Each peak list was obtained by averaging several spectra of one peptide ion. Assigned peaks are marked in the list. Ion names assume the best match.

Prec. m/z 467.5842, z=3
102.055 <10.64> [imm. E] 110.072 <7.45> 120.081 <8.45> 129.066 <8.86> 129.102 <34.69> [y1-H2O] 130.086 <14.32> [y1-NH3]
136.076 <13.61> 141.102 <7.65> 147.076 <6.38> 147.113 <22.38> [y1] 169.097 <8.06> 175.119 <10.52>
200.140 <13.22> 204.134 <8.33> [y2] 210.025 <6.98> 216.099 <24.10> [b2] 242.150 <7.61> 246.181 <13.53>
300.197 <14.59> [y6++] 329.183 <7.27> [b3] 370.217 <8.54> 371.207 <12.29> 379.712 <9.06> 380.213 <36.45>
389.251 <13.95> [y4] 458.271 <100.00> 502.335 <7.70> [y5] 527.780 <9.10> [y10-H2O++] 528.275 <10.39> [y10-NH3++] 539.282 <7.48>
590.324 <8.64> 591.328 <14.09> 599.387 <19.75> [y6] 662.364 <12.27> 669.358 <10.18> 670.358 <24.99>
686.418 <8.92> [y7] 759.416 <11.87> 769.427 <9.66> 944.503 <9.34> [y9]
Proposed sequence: TNLQEESPLGKGK
Chance of being right: 99%
Modifications: none
Calculated mass: 1399.7307 Da
Intensity explained: 36%
Order not fixed by the main ion series: T1-N2, G10-K11

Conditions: Sample: Escherichia coli. Fragmentation type: HCD.